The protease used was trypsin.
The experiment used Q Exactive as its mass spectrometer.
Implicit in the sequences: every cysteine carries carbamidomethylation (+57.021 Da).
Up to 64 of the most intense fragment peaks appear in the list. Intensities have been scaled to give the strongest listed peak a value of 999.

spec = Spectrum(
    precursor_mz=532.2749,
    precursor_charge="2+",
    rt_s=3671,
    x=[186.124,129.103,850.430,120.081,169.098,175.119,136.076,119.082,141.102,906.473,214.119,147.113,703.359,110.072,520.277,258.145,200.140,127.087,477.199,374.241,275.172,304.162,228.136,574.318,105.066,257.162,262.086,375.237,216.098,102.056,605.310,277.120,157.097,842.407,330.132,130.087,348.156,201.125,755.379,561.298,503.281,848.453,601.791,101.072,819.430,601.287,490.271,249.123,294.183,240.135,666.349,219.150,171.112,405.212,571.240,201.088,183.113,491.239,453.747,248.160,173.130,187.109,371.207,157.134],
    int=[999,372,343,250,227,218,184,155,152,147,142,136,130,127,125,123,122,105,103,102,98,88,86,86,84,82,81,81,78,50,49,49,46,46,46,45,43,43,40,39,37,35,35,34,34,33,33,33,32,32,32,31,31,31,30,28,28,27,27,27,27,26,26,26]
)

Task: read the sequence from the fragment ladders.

At charge 2+, a precursor m/z of 532.2749 gives a neutral mass of 1062.535 Da.

y-ion series, C-terminus onward, starting at 19.018 (water plus a proton):
y1 147.113: +128.095 = K
y2 275.172: +128.059 = Q
y3 374.241: +99.069 = V
y4 503.281: +129.040 = E
y5 574.318: +71.037 = A
y6 703.359: +129.041 = E
y7 850.430: +147.071 = F
MH+ minus the last y ion: 213.11 = possibly G + R, or N + V (order not shown)

These steps get as far as [213.11]FEAEVQK, leaving the gaps open.

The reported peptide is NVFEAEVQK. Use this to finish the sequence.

NV weighs 213.111, for the gap of 213.11.
The peptide's calculated mass is 1062.535 Da.

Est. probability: 0.99
Annotated peaks: imm. Q = 101.072, imm. E = 102.056, imm. F = 120.081, y1-18 = 129.103, y1-17 = 130.087, y1 = 147.113, a2 = 186.124, b2 = 214.119, y2-18 = 257.162, y2-17 = 258.145, y2 = 275.172, int. EAE = 330.132, int. FEA = 348.156, y3 = 374.241, int. FEAE = 477.199, y4 = 503.281, y5 = 574.318, y6 = 703.359, y7 = 850.430